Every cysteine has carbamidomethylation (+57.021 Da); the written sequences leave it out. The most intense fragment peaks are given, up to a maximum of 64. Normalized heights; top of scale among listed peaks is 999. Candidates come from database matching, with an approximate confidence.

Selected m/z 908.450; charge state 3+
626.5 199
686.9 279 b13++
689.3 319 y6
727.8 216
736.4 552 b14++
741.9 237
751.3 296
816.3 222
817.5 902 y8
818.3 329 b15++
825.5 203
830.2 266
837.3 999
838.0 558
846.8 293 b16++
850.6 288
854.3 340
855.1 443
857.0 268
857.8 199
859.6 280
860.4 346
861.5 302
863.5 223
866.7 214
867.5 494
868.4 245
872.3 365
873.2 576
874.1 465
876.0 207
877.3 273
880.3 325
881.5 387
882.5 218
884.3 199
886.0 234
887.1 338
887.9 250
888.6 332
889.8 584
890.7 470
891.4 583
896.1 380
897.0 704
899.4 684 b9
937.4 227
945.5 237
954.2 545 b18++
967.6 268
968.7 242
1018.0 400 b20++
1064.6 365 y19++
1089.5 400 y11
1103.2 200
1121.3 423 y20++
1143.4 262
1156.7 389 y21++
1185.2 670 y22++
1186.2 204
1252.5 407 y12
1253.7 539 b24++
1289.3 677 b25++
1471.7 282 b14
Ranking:
* SGPIGAIFRPDNFVYGQSGAGNNWAK | 99%
Chemical formula: C123H179N35O36
Theoretical neutral mass: 2722.3252 Da
Explained intensity: 35%
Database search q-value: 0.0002
Measured neutral mass: 2722.328 Da
Residues the ladder does not order: S1-I4, F8-R9, P10-F13, Q17-S18, G19-A20, G21-W24

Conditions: Proteins were proteolysed with trypsin. MS2 fragmentation method: CID. Expect fragment mass errors of up to 0.5 m/z.